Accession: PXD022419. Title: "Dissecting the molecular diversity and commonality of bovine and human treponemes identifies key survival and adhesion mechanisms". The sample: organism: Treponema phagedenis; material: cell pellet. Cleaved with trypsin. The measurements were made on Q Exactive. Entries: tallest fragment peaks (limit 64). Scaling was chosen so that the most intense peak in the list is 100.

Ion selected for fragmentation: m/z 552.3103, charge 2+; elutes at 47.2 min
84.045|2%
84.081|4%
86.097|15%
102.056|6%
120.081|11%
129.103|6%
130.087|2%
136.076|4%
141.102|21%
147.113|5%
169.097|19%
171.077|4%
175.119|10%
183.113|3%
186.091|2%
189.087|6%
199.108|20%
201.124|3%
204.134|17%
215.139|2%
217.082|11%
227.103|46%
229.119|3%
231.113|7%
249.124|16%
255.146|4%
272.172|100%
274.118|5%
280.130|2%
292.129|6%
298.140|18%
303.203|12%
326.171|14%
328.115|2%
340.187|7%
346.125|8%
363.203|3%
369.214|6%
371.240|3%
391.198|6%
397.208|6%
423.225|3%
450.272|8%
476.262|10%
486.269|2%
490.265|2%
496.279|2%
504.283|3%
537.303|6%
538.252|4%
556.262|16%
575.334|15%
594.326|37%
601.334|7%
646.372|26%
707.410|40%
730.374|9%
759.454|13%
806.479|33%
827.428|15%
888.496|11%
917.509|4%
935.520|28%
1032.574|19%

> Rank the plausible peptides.
APEVIGSFVGK (99%)

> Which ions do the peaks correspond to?
* 84.045 = immonium E-H2O
* 84.081 = immonium K-NH3
* 86.097 = immonium L/I
* 102.056 = immonium E
* 120.081 = immonium F
* 129.103 = y1-H2O
* 130.087 = y1-NH3
* 141.102 = a2
* 147.113 = y1
* 169.097 = b2
* 204.134 = y2
* 274.118 = internal GSF-H2O
* 280.130 = b3-H2O
* 292.129 = internal GSF
* 298.140 = b3
* 303.203 = y3
* 326.171 = internal PEV
* 369.214 = a4
* 391.198 = internal GSFV
* 397.208 = b4
* 450.272 = y4
* 496.279 = internal PEVIG
* 537.303 = y5
* 594.326 = y6
* 707.410 = y7
* 806.479 = y8
* 917.509 = y9-H2O
* 935.520 = y9
* 1032.574 = y10
Probable co-eluting peptide: TDELAVMVAR, charge 2, m/z 552.79; its peaks: y1 175.119, b2 217.082, b3 346.125, y4 476.262, y5 575.334, y6 646.372, y7 759.454, y8 888.496